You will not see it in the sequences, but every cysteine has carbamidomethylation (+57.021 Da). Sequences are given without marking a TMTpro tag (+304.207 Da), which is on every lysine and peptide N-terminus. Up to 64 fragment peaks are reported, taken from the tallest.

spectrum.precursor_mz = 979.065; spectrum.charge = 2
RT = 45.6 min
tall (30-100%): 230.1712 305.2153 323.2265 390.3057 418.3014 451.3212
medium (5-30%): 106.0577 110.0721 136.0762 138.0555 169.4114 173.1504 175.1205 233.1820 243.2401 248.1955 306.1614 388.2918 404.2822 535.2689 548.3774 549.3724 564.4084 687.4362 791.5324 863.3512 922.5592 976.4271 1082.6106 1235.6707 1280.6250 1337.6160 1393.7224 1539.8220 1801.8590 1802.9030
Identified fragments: 451.3212 -> y1, 564.4084 -> y2, 791.5324 -> y4, 922.5592 -> y5, 1082.6106 -> y6, 1539.8220 -> y11, 418.3014 -> b1, 687.4362 -> b4, 1280.6250 -> b9, 1393.7224 -> b10, 390.3057 -> a1, 305.2153 -> cleaved tag
Proposed sequence: LPTASTCMNLLK [confident]
Monoisotopic mass: 1956.1033 Da; Intensity explained: 50%; Backbone bonds with an ion: 8 of 11; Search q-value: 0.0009; Protein: Ubiquitin-protein ligase E3C (Ube3c, Q80U95); Position in protein: 1045-1056; Precursor neutral mass: 1956.115 Da; Order not fixed by the main ion series: P2-A4, S5-T6

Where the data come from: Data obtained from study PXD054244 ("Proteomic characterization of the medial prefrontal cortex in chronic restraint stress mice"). The sample originates from Mus musculus. The sample: material: medial prefrontal cortex. Proteolytic enzyme: trypsin. Mass spectrometer: Orbitrap Fusion Lumos.